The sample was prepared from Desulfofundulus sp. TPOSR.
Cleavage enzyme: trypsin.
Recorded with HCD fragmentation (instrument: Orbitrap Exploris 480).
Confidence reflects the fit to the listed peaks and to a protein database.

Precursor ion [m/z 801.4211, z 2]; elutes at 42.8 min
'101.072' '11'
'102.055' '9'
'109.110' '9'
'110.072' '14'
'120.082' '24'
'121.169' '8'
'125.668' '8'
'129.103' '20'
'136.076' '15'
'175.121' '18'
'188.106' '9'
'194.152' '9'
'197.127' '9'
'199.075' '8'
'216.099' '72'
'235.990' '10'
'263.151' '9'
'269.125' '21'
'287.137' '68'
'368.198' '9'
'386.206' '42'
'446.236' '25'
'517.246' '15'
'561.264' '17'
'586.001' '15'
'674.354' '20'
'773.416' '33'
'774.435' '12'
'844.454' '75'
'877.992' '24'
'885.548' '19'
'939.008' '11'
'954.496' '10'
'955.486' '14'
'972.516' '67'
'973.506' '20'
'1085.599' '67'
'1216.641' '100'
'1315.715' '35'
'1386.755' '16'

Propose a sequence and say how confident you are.
- NTAVMLQAVLDEAAR, 99%

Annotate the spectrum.
1216.64: y11
844.45: y8
216.10: b2
287.14: b3
1085.60: y10
972.52: y9
386.21: b4
1315.72: y12
773.42: y7
446.24: y4
269.13: b3-18
674.35: y6
175.12: y1
561.26: y5
1386.76: y13
517.25: b5
955.49: y9-17
101.07: immonium Q
954.50: y9-18
102.06: immonium E
188.11: a2
368.20: b4-18
199.08: b2-17

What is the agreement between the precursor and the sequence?
The mass error is +2.1 ppm, as the calculated m/z is 801.4194.